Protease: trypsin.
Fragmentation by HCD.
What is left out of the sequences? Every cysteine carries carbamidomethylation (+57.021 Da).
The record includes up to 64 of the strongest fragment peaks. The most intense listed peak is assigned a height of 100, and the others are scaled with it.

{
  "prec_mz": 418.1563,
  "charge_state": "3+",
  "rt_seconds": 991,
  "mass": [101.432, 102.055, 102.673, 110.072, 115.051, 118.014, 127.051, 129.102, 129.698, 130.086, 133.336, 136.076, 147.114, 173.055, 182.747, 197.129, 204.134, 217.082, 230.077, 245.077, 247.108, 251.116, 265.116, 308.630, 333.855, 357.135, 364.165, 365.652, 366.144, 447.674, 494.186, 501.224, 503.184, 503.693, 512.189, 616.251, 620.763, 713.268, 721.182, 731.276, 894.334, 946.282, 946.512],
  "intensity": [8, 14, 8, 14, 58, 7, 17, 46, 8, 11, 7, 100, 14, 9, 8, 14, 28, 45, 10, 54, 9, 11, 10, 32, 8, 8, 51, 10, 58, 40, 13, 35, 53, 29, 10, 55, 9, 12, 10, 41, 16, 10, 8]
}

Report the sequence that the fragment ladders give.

The precursor's neutral mass is 1251.447 Da, given m/z 418.1563 and charge 3+.

Reading the y ions from the C-terminus, with water plus a proton (19.018) as the start:
y1 147.114: +128.096 = K
y2 204.134: +57.020 = G
y3 364.165: +160.031 = C(+57.02)
y4 501.224: +137.059 = H
y5 616.251: +115.027 = tentatively D
y6 731.276: +115.025 = D
y7 894.334: +163.058 = Y
What remains between the final y ion and the whole peptide (MH+)? 358.12 = a gap that this step does not resolve

From a start of one proton (1.007), the b ions read from the N-terminal end:
b 115.051: +114.044 = tentatively N, or G + G
b 230.077: +115.026 = D

From b 230.077, y 894.334 and the neutral mass: 129.05 = E

So far the sequence reads [gap 114.044]DEYD[gap 115.027]HCGK, with masses in place of the unread parts.

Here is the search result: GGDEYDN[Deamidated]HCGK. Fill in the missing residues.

114.044 = GG (calculated 114.043)
115.027 = N[Deamidated] (calculated 115.027)
Peptide mass: 1251.446 Da (calculated).

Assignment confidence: confident, 99%
Peak labels: {"immonium E": 102.055, "immonium H": 110.072, "b2": 115.051, "y1-H2O": 129.102, "y1-NH3": 130.086, "immonium Y": 136.076, "y1": 147.114, "int. GD": 173.055, "y2": 204.134, "int. DE-CO": 217.082, "b3": 230.077, "int. DE": 245.077, "y4²⁺": 251.116, "y5²⁺": 308.630, "y6-H2O²⁺": 357.135, "y3": 364.165, "y6²⁺": 366.144, "y7²⁺": 447.674, "y4": 501.224, "y8-H2O²⁺": 503.184, "y8²⁺": 512.189, "y5": 616.251, "y6-H2O": 713.268, "y6": 731.276, "y7": 894.334}